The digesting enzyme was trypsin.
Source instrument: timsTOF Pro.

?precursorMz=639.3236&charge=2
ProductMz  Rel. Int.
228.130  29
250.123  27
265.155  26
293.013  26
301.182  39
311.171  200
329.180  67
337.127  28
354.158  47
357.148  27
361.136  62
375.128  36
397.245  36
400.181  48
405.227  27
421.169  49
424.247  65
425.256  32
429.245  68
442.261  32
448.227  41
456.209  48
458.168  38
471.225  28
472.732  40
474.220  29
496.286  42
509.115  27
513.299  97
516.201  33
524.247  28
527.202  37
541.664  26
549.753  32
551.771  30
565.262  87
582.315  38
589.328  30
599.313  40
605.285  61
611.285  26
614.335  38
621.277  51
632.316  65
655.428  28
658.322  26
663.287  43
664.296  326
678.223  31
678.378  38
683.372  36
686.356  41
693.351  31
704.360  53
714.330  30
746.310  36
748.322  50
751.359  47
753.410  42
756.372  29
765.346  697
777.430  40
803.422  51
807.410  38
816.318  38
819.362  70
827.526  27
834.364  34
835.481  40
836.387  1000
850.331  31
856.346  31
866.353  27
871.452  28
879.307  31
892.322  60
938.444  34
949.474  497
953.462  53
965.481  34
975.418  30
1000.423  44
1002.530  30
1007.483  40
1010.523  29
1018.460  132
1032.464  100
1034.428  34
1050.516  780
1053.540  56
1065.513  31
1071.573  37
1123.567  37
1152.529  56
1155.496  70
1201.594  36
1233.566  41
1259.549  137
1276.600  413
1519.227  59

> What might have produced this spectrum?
{"NITLATSESWR": "99%"}

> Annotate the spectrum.
y3 = 448.227, y5 = 664.296, y6 = 765.346, y7 = 836.387, y8 = 949.474, y9 = 1050.516, y10²⁺ = 582.315, b2 = 228.130, b3 = 329.180, b4 = 442.261, b5 = 513.299, b6 = 614.335, y6-NH3 = 748.322, y7-NH3 = 819.362, b3-H2O = 311.171, b4-H2O = 424.247, b5-NH3 = 496.286, b7-H2O = 683.372, a3 = 301.182